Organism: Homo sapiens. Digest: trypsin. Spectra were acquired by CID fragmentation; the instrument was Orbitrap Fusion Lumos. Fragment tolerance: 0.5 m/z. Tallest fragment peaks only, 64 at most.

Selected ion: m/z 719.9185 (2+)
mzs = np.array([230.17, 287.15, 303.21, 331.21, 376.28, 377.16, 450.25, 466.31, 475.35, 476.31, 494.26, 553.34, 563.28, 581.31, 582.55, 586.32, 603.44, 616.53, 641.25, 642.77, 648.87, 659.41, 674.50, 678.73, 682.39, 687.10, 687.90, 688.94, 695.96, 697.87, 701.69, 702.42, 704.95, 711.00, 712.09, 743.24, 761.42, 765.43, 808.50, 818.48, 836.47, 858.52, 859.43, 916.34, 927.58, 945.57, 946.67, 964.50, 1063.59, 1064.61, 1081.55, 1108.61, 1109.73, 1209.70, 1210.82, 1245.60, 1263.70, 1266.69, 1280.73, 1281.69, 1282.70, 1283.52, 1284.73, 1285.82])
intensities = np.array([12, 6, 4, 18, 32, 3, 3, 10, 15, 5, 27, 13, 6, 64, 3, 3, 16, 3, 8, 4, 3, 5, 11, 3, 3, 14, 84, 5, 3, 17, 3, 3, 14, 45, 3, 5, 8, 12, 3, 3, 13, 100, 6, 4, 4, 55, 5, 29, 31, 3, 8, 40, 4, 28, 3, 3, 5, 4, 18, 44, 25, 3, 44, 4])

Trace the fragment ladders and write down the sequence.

The precursor ion at m/z 719.9185 carries charge 2+, so its neutral mass is 1437.822 Da.

Take water plus a proton (19.018) as the start and read the y series from the C-terminus:
y1 376.28: +357.26 = K(+229.16)
y2 475.35: +99.07 = V
y3 603.44: +128.09 = Q
y4 674.50: +71.06 = A
y5 761.42: +86.92 = S
y6 858.52: +97.10 = P
y7 945.57: +87.05 = S
y8 1108.61: +163.04 = Y
End of the y ladder to MH+: 330.22 = T with the terminal +229.16

b ladder as read from the N-terminus, with a proton (1.007) as the base:
b1 331.21: +330.20 = T with the terminal +229.16
b2 494.26: +163.05 = Y
b3 581.31: +87.05 = S
b5 765.43: +184.12 = a gap (could be A + L/I, or P + S, in either order)
b6 836.47: +71.04 = A
b7 964.50: +128.03 = Q
b8 1063.59: +99.09 = V
The whole peptide (MH+ - H2O) lies 357.23 above the last b ion, matching K(+229.16)

[+229.1629]-TYSPSAQVK[+229.1629], calculated mass 1437.823 Da, is the peptide that was matched.

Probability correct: 99%
Labelled peaks: 303.21 a1; 331.21 b1; 376.28 y1; 377.16 y1 isotope; 466.31 a2; 475.35 y2; 494.26 b2; 553.34 a3; 563.28 b3-H2O; 581.31 b3; 586.32 y3-NH3; 603.44 y3; 674.50 y4; 711.00 prec-H2O 2+; 761.42 y5; 765.43 b5; 808.50 a6; 818.48 b6-H2O; 836.47 b6; 858.52 y6; 859.43 y6 isotope; 927.58 y7-H2O; 945.57 y7; 946.67 y7 isotope; 964.50 b7; 1063.59 b8; 1064.61 b8 isotope; 1108.61 y8; 1109.73 y8 isotope